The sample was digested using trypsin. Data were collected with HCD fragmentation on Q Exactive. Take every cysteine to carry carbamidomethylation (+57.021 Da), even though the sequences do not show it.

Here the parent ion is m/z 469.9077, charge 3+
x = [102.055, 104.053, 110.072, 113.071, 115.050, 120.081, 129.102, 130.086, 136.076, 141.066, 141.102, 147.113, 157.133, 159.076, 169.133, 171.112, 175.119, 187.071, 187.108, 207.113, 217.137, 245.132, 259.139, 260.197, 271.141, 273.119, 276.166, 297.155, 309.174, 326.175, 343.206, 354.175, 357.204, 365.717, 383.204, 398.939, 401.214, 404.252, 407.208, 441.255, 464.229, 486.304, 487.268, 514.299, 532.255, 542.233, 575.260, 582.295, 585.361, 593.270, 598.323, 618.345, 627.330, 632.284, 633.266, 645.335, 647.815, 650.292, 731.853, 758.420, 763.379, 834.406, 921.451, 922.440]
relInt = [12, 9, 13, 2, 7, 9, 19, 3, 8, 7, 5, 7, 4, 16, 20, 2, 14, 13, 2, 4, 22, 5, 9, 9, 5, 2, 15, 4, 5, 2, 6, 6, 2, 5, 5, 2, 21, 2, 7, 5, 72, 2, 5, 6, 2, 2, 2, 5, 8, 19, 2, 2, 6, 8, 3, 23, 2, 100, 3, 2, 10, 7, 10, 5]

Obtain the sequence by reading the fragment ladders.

Charge 3+ and m/z 469.9077 put the neutral mass of the precursor at 1406.701 Da.

Here is the y series, read from the C-terminus and starting from water plus a proton (19.018):
y1 175.119: +156.101 = R
y2 276.166: +101.047 = T
y3 407.208: +131.042 = M
y4 464.229: +57.021 = G
y5 593.270: +129.041 = E
y6 650.292: +57.022 = G
y7 763.379: +113.087 = L/I
y8 834.406: +71.027 = A
y9 921.451: +87.045 = S
Delta mass, final y ion to intact peptide (MH+): 486.26 = residues left unassigned

b ladder as read from the N-terminus, with a proton (1.007) as the base:
b2 245.132: +244.125 = perhaps F + P, or L/I + M (order unknown)
b(n) 487.268: +242.136 = perhaps E + L/I, or K + N (order unknown)
b(n) 645.335: +158.067 = perhaps A + S, or G + T (order unknown)
b(n) 758.420: +113.085 = L/I

That gives <gap 244.125><gap 242.136>SALGEGMTR; these steps do not settle the rest. Any L could be I.

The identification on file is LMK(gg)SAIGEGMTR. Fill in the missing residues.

- LM: calculated 244.125, observed 244.125
- K(gg): calculated 242.138, observed 242.136
The peptide's calculated mass is 1406.701 Da.

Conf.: high
Assigned peaks: 102.06 (imm E) | 104.05 (imm M) | 141.07 (int. SA-H2O) | 159.08 (int. SA) | 171.11 (int. IG) | 175.12 (y1) | 187.07 (int. GE) | 217.14 (a2) | 245.13 (b2) | 259.14 (y2-NH3) | 276.17 (y2) | 383.20 (int. K(gg)SA-H2O) | 401.21 (int. K(gg)SA) | 407.21 (y3) | 464.23 (y4) | 487.27 (b3) | 514.30 (int. K(gg)SAI) | 532.26 (int. MK(gg)SA) | 575.26 (y5-H2O) | 582.30 (y10^2) | 593.27 (y5) | 627.33 (b5-H2O) | 632.28 (y6-H2O) | 633.27 (y6-NH3) | 645.34 (b5) | 647.82 (y11^2) | 650.29 (y6) | 758.42 (b6) | 763.38 (y7) | 834.41 (y8) | 921.45 (y9)